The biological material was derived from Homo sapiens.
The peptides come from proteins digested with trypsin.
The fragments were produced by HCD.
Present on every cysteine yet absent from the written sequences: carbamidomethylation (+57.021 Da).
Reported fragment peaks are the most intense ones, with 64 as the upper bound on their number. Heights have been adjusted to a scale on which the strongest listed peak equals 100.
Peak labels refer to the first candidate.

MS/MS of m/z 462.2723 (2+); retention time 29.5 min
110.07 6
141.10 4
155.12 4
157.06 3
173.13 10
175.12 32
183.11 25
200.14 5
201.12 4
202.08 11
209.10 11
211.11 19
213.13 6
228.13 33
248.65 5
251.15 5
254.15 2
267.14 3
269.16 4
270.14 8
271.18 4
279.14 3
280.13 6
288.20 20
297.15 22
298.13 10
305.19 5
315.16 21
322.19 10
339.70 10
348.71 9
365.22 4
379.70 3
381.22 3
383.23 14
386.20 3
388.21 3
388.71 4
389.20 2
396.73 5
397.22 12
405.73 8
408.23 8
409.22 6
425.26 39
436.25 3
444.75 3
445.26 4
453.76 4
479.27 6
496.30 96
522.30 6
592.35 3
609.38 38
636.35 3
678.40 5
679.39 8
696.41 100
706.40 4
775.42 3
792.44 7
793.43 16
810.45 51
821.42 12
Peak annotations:
ion	m/z
y1	175.12
y2	288.20
y3	425.26
y4	496.30
y4^2	248.65
y5	609.38
y5^2	305.19
y6	696.41
y6^2	348.71
y7	810.45
y7^2	405.73
b2	228.13
b3	315.16
b6	636.35
y2-NH3	271.18
y3-NH3	408.23
y4-NH3	479.27
y5-NH3	592.35
y6-H2O	678.40
y6-NH3	679.39
y6-H2O^2	339.70
y7-H2O	792.44
y7-NH3	793.43
y7-H2O^2	396.73
y7-NH3^2	397.22
b2-NH3	211.11
b3-H2O	297.15
b3-NH3	298.13
a2	200.14
p-NH3^2	453.76
int. SL-CO	173.13
int. SL-H2O	183.11
int. SL	201.12
int. NS	202.08
int. AH	209.10
int. HL	251.15
int. LAH	322.19
int. NSLA	386.20
int. SLAH	409.22
imm(H)	110.07
Best hit: INSLAHLR 99%
Precursor mass error: -5.2 ppm
Share of listed intensity explained: 86%
Species: Homo sapiens
Stretches of unproven order: none